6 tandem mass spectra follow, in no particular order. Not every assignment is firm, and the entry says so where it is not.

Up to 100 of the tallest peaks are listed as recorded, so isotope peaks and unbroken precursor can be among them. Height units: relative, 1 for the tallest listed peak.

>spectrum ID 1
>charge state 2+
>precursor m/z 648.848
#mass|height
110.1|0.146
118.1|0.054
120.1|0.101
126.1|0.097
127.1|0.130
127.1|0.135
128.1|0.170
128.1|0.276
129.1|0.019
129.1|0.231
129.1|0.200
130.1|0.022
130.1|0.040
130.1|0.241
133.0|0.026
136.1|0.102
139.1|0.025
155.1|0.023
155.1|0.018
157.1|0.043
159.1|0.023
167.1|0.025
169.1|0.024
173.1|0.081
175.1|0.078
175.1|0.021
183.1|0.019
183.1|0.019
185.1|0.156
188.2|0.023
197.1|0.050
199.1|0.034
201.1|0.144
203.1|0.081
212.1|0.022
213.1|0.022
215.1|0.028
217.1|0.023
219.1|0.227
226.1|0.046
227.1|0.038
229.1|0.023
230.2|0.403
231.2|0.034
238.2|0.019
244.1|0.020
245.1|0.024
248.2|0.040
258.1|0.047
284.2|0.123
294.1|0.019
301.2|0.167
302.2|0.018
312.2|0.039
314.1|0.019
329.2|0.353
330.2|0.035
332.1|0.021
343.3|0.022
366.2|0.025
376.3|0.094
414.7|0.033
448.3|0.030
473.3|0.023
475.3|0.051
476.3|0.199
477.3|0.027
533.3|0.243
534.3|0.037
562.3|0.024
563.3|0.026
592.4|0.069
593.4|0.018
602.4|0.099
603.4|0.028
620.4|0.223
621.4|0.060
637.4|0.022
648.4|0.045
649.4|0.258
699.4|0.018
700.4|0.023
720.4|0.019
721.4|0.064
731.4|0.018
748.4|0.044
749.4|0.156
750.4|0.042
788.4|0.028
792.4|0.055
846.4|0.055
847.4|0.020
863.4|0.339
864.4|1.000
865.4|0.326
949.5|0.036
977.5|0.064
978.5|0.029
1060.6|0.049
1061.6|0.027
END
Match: [TMT6plex]-VM[Oxidation]GTN[Deamidated]DGK[TMT6plex]
Certainty: 0.99
Calculated mass: 1295.6797 Da
Matched intensity: 32%
Bond coverage: 6 of 7
Order not fixed by the main ion series: T4-N5
Fragment assignments: 376.3 is y1, 329.2 is b1, 476.3 is b2, 533.3 is b3, 749.4 is b5, 864.4 is b6, 731.4 is b5-H2O, 846.4 is b6-H2O, 301.2 is a1, 448.3 is a2, 721.4 is a5, 477.3 is b2 M+1, 534.3 is b3 M+1, 750.4 is b5 M+1, 865.4 is b6 M+1

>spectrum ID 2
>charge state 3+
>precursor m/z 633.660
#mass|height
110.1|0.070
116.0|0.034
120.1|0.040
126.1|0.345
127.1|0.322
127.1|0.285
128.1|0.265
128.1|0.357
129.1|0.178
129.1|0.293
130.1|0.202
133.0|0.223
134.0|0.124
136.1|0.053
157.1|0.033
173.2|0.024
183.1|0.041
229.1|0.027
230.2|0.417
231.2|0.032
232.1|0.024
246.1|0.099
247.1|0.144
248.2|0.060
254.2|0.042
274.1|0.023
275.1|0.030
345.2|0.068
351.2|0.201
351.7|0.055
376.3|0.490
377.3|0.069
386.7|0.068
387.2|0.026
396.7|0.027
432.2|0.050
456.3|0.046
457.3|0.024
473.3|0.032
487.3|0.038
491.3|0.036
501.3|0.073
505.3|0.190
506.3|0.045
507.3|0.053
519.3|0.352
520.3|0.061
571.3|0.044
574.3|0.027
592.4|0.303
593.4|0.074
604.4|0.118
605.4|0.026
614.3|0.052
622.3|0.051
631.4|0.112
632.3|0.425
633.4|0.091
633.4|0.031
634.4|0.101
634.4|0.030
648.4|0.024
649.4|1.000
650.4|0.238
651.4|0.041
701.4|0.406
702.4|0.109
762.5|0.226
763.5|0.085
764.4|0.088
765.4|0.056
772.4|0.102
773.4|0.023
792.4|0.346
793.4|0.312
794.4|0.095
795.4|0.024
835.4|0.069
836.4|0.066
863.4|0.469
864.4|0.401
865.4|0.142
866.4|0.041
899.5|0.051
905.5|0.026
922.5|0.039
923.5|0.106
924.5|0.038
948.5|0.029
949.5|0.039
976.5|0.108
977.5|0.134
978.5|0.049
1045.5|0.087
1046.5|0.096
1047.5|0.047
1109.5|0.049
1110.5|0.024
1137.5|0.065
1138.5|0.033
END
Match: [TMT6plex]-RDLSATS[Phospho]PPC[Carbamidomethyl]Q[Deamidated]K[TMT6plex]
Certainty: 0.60
Not ruled out: [TMT6plex]-RDLSAT[Phospho]SPPC[Carbamidomethyl]Q[Deamidated]K[TMT6plex] 0.15; [TMT6plex]-RDLSAT[Phospho]SPPC[Carbamidomethyl]QK[TMT6plex] picked at isotope +1 0.10
Fragment assignments for the first candidate: 376.3 is y1, 505.3 is y2, 501.3 is b2, 614.3 is b3, 701.4 is b4, 351.2 is b4++, 772.4 is b5, 1137.5 is b8, 487.3 is y2-H2O, 473.3 is a2, 762.5 is y4 or b11++, 377.3 is y1 M+1, 506.3 is y2 M+1, 702.4 is b4 M+1, 773.4 is b5 M+1, 1138.5 is b8 M+1

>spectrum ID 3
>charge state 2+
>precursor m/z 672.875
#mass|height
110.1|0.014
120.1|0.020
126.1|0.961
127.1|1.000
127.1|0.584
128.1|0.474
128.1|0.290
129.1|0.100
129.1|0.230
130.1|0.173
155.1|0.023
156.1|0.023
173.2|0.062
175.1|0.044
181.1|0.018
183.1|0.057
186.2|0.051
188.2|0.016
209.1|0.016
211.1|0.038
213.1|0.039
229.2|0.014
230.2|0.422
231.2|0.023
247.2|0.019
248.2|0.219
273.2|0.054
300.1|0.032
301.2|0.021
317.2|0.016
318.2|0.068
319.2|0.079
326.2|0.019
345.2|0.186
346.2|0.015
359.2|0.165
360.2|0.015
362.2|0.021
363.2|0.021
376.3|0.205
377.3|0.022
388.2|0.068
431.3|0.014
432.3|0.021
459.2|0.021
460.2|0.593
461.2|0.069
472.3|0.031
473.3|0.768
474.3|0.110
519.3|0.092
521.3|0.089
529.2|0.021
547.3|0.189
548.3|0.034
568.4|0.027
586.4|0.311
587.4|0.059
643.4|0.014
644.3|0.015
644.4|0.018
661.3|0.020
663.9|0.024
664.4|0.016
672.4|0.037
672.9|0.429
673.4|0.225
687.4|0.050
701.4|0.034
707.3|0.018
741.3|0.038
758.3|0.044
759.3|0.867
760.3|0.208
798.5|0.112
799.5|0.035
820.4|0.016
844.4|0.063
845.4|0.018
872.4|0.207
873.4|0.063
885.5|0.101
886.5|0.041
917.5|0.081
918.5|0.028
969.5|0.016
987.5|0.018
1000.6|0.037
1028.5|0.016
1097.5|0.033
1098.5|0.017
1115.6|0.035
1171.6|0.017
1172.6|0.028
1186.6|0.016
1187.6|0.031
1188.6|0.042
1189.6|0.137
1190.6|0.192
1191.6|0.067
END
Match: [TMT6plex]-Q[Deamidated]NLDPNGK[TMT6plex]
Certainty: 0.80
Not ruled out: something else 0.20
Fragment assignments: 376.3 is y1, 547.3 is y3, 644.4 is y4, 759.3 is y5, 872.4 is y6, 359.2 is b1, 473.3 is b2, 586.4 is b3, 701.4 is b4, 798.5 is b5, 529.2 is y3-H2O, 741.3 is y5-H2O, 568.4 is b3-H2O, 360.2 is b1 M+1, 377.3 is y1 M+1, 474.3 is b2 M+1, 548.3 is y3 M+1, 587.4 is b3 M+1, 760.3 is y5 M+1, 799.5 is b5 M+1, 873.4 is y6 M+1

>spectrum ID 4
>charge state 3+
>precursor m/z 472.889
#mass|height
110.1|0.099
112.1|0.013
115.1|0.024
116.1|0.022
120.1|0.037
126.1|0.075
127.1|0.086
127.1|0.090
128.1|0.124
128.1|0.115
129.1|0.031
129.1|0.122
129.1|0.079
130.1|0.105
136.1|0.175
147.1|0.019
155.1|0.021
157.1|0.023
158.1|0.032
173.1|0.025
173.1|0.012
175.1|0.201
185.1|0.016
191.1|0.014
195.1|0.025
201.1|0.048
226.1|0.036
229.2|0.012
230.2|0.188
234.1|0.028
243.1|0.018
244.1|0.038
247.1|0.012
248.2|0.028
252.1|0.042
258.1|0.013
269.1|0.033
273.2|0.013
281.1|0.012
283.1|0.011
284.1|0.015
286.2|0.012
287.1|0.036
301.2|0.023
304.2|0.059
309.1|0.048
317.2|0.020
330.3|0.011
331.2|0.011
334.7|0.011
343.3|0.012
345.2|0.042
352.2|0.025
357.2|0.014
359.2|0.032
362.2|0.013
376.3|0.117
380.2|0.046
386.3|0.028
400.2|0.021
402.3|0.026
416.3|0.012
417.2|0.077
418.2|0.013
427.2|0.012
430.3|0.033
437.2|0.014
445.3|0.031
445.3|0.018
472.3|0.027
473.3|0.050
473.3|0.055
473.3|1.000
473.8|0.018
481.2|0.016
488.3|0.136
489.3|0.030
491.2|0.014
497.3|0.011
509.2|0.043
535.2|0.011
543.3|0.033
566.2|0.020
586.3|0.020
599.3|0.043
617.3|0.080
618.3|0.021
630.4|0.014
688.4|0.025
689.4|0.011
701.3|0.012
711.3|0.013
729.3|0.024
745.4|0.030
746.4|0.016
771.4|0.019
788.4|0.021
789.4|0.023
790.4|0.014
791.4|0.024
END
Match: unidentified

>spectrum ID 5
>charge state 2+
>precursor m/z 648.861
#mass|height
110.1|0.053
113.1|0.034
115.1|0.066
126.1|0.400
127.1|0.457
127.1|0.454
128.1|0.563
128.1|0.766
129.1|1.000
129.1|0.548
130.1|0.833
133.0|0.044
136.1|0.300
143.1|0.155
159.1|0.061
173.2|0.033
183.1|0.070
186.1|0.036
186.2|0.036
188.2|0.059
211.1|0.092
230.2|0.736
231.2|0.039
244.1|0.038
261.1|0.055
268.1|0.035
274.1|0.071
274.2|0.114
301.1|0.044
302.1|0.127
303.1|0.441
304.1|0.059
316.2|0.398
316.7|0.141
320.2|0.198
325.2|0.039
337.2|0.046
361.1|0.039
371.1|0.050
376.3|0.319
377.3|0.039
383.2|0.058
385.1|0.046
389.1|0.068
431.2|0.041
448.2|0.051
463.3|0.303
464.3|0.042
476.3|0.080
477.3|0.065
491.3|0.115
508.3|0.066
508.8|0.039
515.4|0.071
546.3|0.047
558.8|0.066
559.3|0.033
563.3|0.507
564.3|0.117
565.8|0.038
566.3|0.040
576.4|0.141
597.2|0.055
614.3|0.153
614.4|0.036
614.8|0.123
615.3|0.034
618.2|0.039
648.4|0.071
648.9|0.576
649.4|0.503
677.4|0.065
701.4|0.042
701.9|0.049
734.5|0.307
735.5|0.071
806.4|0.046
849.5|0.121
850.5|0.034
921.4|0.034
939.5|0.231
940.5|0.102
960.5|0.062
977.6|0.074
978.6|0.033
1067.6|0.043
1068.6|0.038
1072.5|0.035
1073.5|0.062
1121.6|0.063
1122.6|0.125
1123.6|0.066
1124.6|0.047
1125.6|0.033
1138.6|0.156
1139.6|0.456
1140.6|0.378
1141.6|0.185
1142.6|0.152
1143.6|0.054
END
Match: no reliable match

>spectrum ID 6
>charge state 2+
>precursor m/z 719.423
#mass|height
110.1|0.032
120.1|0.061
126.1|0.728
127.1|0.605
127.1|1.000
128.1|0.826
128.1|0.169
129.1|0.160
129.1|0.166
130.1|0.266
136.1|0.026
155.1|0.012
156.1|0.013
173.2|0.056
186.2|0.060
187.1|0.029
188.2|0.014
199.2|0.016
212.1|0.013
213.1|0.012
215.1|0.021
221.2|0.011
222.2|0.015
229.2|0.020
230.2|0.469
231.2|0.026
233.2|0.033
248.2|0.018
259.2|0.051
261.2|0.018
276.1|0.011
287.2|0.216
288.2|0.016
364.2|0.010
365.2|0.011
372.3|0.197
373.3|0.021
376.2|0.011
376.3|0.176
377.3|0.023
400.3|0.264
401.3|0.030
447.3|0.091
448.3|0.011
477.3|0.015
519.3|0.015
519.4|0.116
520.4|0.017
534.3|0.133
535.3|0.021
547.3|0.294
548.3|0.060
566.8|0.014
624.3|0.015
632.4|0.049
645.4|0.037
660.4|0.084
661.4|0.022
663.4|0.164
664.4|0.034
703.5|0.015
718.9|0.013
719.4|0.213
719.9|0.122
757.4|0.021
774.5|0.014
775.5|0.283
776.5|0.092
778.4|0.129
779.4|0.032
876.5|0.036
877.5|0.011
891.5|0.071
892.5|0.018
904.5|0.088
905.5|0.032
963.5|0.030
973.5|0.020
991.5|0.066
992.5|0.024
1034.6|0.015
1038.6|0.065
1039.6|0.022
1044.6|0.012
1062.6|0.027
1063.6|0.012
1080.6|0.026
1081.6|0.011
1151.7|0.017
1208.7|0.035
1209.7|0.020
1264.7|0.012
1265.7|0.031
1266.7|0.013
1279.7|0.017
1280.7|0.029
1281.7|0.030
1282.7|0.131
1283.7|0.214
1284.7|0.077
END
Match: [TMT6plex]-LGM[Oxidation]LN[Deamidated]TVSK[TMT6plex]
Certainty: 0.95
Calculated mass: 1436.8314 Da
Matched intensity: 25%
Bond coverage: 6 of 8
Order not fixed by the main ion series: L1-G2, V7-S8
Fragment assignments: 376.3 is y1, 663.4 is y4, 778.4 is y5, 891.5 is y6, 1038.6 is y7, 400.3 is b2, 547.3 is b3, 660.4 is b4, 775.5 is b5, 876.5 is b6, 1062.6 is b8, 645.4 is y4-H2O, 757.4 is b5-H2O, 1044.6 is b8-H2O, 372.3 is a2, 519.4 is a3, 632.4 is a4, 1034.6 is a8, 377.3 is y1 M+1, 401.3 is b2 M+1, 661.4 is b4 M+1, 664.4 is y4 M+1, 776.5 is b5 M+1, 779.4 is y5 M+1, 877.5 is b6 M+1, 892.5 is y6 M+1, 1039.6 is y7 M+1, 1063.6 is b8 M+1

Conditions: Sample species: Mus musculus. MS2 resolution: low (0.5 m/z tolerance).